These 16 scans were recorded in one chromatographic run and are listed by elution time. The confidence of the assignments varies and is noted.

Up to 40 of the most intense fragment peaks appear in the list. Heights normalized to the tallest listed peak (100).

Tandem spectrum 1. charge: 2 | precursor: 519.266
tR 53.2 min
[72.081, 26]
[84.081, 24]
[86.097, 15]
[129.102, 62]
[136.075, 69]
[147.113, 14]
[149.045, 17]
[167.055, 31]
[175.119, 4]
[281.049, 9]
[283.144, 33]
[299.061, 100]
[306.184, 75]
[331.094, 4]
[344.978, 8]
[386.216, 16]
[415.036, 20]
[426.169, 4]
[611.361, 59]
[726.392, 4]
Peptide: YFDPKGPGR at M+1
Match confidence: near certain
Modifications: none | Molecular formula: C48H69N13O13
Fragment assignments:
* 84.081 = imm(K-NH3)
* 136.075 = imm(Y)
* 175.119 = y1
* 283.144 = a2
* 306.184 = y6++
* 386.216 = y4
* 426.169 = b3
* 611.361 = y6
* 726.392 = y7

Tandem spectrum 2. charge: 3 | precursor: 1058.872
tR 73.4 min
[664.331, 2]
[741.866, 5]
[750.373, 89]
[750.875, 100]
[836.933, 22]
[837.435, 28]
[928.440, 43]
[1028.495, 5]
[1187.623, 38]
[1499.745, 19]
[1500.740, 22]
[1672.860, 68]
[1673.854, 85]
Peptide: MPYSASIFNISAMSFGALSANAIAALNRGAR at M+2
Match confidence: toss-up
Fragment assignments:
* 1499.745 = b30++

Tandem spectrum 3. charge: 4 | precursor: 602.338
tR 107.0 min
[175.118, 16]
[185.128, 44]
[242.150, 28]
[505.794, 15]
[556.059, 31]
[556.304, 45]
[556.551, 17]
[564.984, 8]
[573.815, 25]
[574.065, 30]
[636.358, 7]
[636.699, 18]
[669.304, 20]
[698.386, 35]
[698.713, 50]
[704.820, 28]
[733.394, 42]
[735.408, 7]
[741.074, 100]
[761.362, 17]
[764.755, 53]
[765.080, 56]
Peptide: LAGAGETIKVPSVGDRPPRELSR at M+1
Match confidence: very likely
Modifications: none | Molecular formula: C103H177N33O33
Fragment assignments:
* 175.118 = y1
* 185.128 = b2
* 242.150 = b3
* 505.794 = y8++
* 564.984 = y15+++
* 573.815 = y22++++
* 574.065 = y22++++ isotope
* 636.358 = y17+++
* 698.386 = b15++
* 733.394 = y13++
* 741.074 = y21+++
* 764.755 = y22+++

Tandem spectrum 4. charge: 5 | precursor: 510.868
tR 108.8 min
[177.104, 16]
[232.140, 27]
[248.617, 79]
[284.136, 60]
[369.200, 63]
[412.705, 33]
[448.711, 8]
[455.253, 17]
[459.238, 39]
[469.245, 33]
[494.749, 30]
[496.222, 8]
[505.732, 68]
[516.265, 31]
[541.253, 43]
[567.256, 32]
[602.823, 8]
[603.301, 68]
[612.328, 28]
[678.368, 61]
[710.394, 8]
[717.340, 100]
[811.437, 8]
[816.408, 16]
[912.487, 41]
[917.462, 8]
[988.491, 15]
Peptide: RSHDALSENALSVEKTTGEVHLR at M+1
Match confidence: very likely
Modifications: none | Molecular formula: C106H177N35O38
Fragment assignments:
* 248.617 = b4++
* 284.136 = b5++
* 448.711 = b8++
* 496.222 = b4
* 505.732 = b9++
* 541.253 = b10++
* 567.256 = b5
* 678.368 = y12++
* 710.394 = y6
* 811.437 = y7
* 912.487 = y8

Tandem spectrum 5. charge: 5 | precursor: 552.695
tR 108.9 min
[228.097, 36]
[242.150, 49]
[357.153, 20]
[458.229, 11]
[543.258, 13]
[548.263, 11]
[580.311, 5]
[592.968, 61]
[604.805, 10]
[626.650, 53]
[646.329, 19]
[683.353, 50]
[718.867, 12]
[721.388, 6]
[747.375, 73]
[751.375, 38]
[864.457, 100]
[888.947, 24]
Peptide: QVLEQLGITPDKEVITHC[+57.0215]QTHRR at M+1
Match confidence: very likely
Modifications: carbamidomethylation on C18 | Molecular formula: C117H196N38O37S
Fragment assignments:
* 548.263 = y8++
* 580.311 = b5-H2O
* 592.968 = y14+++
* 604.805 = y9++
* 626.650 = y15+++
* 683.353 = y17+++
* 718.867 = y11++
* 888.947 = y14++

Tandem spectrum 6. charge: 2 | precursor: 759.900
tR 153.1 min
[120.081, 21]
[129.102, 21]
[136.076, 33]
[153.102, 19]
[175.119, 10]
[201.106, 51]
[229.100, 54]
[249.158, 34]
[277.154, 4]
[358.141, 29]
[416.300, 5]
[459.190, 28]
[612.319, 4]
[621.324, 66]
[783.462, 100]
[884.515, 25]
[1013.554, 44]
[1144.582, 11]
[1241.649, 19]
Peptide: LYPMETPPEVTLK at M+1
Match confidence: very likely
Modifications: none | Molecular formula: C70H112N14O21S
Fragment assignments:
* 129.102 = y1-H2O
* 136.076 = imm(Y)
* 201.106 = int(PM-CO)
* 229.100 = int(PM)
* 249.158 = a2
* 277.154 = b2
* 358.141 = int(PME)
* 459.190 = int(PMET)
* 612.319 = y11-H2O++
* 621.324 = y11++
* 783.462 = y7
* 884.515 = y8
* 1013.554 = y9
* 1144.582 = y10
* 1241.649 = y11

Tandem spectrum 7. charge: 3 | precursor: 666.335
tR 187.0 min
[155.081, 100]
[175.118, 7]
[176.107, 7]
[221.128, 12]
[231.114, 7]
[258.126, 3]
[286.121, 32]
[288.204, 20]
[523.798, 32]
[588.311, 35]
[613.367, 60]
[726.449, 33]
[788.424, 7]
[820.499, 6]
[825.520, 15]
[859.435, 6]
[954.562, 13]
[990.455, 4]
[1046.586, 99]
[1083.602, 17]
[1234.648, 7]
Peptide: TNVKTAEDMFASLGAGDLR at M+1
Match confidence: toss-up
Lower-ranked matches: ANLKTAEDM[+15.9949]FASLGAGDLR at M+1, long shot
Fragment assignments for the leading candidate:
* 175.118 = y1
* 288.204 = y2
* 588.311 = y6
* 788.424 = y8
* 990.455 = b9

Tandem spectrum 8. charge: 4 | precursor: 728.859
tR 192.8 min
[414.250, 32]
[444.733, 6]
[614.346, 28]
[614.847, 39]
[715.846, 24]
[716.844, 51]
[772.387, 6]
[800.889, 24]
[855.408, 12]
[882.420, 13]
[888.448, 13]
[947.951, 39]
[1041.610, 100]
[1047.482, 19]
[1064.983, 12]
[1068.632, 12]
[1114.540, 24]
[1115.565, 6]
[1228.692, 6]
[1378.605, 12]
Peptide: LAQSLAAGASFGQFAIHEDDSVADYSLK at M+1
Match confidence: toss-up
Fragment assignments:
* 855.408 = y15++
* 947.951 = y17++
* 1064.983 = y19++
* 1378.605 = y12

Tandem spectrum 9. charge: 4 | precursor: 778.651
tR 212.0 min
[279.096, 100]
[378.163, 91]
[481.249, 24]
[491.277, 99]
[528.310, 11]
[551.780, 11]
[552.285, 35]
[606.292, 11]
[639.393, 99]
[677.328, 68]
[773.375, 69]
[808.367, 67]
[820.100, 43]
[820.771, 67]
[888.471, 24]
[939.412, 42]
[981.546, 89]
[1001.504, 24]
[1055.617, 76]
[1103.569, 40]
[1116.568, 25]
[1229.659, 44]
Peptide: YDVIC[+57.0215]PLDNAWALHQAWPNSELKVIR at M+3
Match confidence: toss-up
Fragment assignments:
* 279.096 = b2
* 378.163 = b3
* 528.310 = y9++
* 820.100 = y21+++
* 1055.617 = y9

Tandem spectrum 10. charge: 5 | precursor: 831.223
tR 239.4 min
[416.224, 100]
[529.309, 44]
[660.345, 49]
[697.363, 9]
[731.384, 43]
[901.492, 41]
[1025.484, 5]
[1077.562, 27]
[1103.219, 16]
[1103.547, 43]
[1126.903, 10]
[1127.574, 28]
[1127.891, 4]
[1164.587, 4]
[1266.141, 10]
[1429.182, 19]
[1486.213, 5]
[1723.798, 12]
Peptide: GQSLMQKPPVESMDGLWLPHERETVGSFLGLAMIGSPR at M+1
Match confidence: toss-up
Fragment assignments:
* 416.224 = y4
* 529.309 = y5
* 660.345 = y6
* 731.384 = y7
* 901.492 = y9
* 1077.562 = y20++
* 1103.219 = b30+++
* 1103.547 = b30+++ isotope
* 1126.903 = y31+++
* 1164.587 = b32+++

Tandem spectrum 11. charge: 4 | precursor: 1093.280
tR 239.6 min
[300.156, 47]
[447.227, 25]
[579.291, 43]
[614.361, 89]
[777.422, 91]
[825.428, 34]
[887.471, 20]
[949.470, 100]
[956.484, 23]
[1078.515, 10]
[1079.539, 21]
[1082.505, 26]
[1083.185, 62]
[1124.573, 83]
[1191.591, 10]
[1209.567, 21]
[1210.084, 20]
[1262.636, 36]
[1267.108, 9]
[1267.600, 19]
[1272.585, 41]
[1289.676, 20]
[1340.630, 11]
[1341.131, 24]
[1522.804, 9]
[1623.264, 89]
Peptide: EAVFVAEQHIPPELEFDSEDQDALHFLALEGDYPIGTAR at M+1
Match confidence: very likely
Modifications: none | Molecular formula: C197H290N48O65
Fragment assignments:
* 300.156 = b3
* 447.227 = b4
* 614.361 = y6
* 777.422 = y7
* 949.470 = y9
* 1078.515 = y10
* 1082.505 = y29+++
* 1124.573 = b10
* 1191.591 = y11
* 1209.567 = y22++
* 1262.636 = y12
* 1267.108 = y23++
* 1267.600 = y23++ isotope
* 1340.630 = y24++
* 1341.131 = y24++ isotope
* 1522.804 = y14
* 1623.264 = y29++

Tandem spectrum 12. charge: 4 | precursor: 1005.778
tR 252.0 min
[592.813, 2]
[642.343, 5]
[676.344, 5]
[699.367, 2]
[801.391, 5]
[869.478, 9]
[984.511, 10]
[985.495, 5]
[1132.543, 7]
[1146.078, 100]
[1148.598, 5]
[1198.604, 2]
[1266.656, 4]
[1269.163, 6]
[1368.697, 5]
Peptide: RSGPQPLLIGVTVLTSM[+15.9949]EREDLAGIGLDVDPQEQVLR at M+2
Match confidence: toss-up
Lower-ranked matches: RSGPQ[+0.9840]PLLIGVTVLTSM[+15.9949]EREDLAGIGLDVDPQEQVLR at M+1, long shot
Fragment assignments for the leading candidate:
* 676.344 = y12-NH3++
* 869.478 = y7
* 984.511 = y8
* 1148.598 = b21++
* 1198.604 = y10
* 1269.163 = b24++
* 1368.697 = y12

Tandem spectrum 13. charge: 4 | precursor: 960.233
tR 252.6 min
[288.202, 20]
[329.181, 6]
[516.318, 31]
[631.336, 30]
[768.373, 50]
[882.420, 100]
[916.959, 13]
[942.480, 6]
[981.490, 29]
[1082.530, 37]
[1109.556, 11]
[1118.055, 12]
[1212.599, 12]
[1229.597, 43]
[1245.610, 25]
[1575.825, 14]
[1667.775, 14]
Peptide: TQVVVDQMREYLLKDEADTVSSVFTVNGFNFAGR at M+2
Match confidence: very likely
Modifications: none | Molecular formula: C169H263N45O55S
Fragment assignments:
* 329.181 = b3
* 768.373 = y7
* 882.420 = y8
* 981.490 = y9
* 1082.530 = y10
* 1109.556 = b19-NH3++
* 1118.055 = b19++
* 1212.599 = y11-NH3
* 1229.597 = y11
* 1245.610 = y33+++
* 1575.825 = b13

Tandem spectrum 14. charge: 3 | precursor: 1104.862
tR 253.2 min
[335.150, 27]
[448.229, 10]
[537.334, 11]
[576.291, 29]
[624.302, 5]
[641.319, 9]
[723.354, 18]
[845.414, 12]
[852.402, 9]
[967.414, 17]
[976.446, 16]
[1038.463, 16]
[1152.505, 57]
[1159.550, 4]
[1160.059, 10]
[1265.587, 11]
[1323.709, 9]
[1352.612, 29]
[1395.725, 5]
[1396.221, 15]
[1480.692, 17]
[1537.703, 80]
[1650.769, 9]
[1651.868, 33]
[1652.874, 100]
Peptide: AANAAELFGM[+15.9949]PDIDGGLIGGASLNADEFGAIC[+57.0215]R at M+3
Match confidence: near certain
Modifications: oxidation on M10 and carbamidomethylation on C32 | Molecular formula: C141H221N39O49S2
Fragment assignments:
* 335.150 = y2
* 448.229 = y3
* 576.291 = y5
* 624.302 = b7-NH3
* 641.319 = b7
* 723.354 = y6
* 845.414 = b9
* 852.402 = y7
* 967.414 = y8
* 1038.463 = y9
* 1152.505 = y10
* 1159.550 = y23++
* 1160.059 = y23++ isotope
* 1265.587 = y11
* 1352.612 = y12
* 1480.692 = y14
* 1537.703 = y15
* 1650.769 = y16

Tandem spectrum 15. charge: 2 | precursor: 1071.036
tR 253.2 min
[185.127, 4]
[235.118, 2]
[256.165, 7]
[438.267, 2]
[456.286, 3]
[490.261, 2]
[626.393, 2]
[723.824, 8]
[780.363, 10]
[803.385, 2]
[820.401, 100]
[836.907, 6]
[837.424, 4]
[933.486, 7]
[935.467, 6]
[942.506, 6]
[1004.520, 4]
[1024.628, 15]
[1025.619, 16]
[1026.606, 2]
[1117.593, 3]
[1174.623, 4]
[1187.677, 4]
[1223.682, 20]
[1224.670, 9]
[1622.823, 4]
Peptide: AFEGIFETAGLAIPPFSNMK at M+1
Match confidence: very likely
Modifications: none | Molecular formula: C100H150N22O28S
Fragment assignments:
* 185.127 = int(LA)
* 820.401 = y7
* 933.486 = y8
* 1004.520 = y9
* 1117.593 = y10
* 1174.623 = y11
* 1622.823 = y15

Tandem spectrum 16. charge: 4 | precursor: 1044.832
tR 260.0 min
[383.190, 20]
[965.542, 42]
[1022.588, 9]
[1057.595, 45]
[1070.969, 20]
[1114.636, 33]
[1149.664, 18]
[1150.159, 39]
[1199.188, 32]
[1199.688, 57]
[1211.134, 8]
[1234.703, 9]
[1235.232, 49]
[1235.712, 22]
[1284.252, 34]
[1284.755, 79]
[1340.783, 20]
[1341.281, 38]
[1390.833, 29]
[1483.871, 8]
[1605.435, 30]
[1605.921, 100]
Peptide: DLTATTEYAPFWVIVAVALALGLGTMVGWKRVVLTVGEK at M+1
Match confidence: toss-up
Fragment assignments:
* 383.190 = b4-H2O
* 965.542 = y18++
* 1057.595 = y20++
* 1149.664 = y22++
* 1150.159 = y22++ isotope
* 1199.188 = y23++
* 1199.688 = y23++ isotope
* 1234.703 = y24++
* 1284.252 = y25++
* 1284.755 = y25++ isotope
* 1340.783 = y26++
* 1341.281 = y26++ isotope
* 1605.435 = y30++

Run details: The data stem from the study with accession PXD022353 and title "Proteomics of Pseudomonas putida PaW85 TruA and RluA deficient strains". The sample analysed here came from Pseudomonas putida KT2440. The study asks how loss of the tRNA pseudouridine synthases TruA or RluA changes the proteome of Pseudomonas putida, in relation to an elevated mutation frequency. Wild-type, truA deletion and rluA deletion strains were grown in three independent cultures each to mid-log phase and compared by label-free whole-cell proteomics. Proteins were subjected to digestion with trypsin. Mass spectrometer: LTQ Orbitrap XL.